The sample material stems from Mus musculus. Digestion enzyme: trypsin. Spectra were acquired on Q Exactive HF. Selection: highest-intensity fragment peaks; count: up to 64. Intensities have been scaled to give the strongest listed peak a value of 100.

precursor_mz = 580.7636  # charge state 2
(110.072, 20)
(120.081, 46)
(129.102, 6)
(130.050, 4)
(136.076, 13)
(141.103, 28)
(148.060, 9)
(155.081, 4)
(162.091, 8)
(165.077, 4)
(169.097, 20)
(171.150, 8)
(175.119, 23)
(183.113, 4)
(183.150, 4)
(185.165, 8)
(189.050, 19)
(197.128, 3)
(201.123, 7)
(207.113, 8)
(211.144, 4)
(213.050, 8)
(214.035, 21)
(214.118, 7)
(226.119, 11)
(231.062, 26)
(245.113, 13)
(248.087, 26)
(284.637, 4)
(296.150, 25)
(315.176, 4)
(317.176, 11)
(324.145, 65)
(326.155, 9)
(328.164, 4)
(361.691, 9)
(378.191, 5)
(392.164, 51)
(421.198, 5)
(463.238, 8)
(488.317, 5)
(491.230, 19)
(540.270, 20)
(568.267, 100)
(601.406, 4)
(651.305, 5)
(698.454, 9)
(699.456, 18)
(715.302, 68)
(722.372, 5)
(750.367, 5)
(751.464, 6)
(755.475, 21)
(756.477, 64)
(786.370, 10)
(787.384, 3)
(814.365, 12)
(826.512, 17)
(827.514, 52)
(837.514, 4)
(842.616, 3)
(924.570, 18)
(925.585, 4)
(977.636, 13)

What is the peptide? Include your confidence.
HWPFM(+15.99)VVND 0.98

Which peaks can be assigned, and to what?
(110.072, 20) [immonium H]
(120.081, 46) [immonium F]
(129.102, 6) [?]
(130.050, 4) [?]
(136.076, 13) [?]
(141.103, 28) [?]
(148.060, 9) [?]
(155.081, 4) [?]
(162.091, 8) [?]
(165.077, 4) [?]
(169.097, 20) [?]
(171.150, 8) [?]
(175.119, 23) [?]
(183.113, 4) [?]
(183.150, 4) [?]
(185.165, 8) [?]
(189.050, 19) [?]
(197.128, 3) [?]
(201.123, 7) [?]
(207.113, 8) [?]
(211.144, 4) [?]
(213.050, 8) [?]
(214.035, 21) [?]
(214.118, 7) [?]
(226.119, 11) [?]
(231.062, 26) [y2-NH3+]
(245.113, 13) [?]
(248.087, 26) [y2+]
(284.637, 4) [b4++]
(296.150, 25) [a2+]
(315.176, 4) [?]
(317.176, 11) [?]
(324.145, 65) [b2+]
(326.155, 9) [?]
(328.164, 4) [?]
(361.691, 9) [?]
(378.191, 5) [?]
(392.164, 51) [internal-PFM(+15.99)]
(421.198, 5) [b3+]
(463.238, 8) [?]
(488.317, 5) [?]
(491.230, 19) [internal-PFM(+15.99)V]
(540.270, 20) [a4+]
(568.267, 100) [b4+]
(601.406, 4) [?]
(651.305, 5) [b5-CH4SO+]
(698.454, 9) [?]
(699.456, 18) [?]
(715.302, 68) [b5+]
(722.372, 5) [?]
(750.367, 5) [?]
(751.464, 6) [?]
(755.475, 21) [?]
(756.477, 64) [?]
(786.370, 10) [?]
(787.384, 3) [?]
(814.365, 12) [b6+]
(826.512, 17) [?]
(827.514, 52) [?]
(837.514, 4) [?]
(842.616, 3) [?]
(924.570, 18) [?]
(925.585, 4) [?]
(977.636, 13) [?]

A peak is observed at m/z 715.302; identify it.
m/z 715.302 is due to b5+, that is, the first 5 residues (HWPFM), charge 1+.

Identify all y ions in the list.
y2.

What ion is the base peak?
For m/z 568.267, the assignment is b4+: the first 4 residues (HWPF), charge 1+.

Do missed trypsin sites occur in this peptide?
It has none.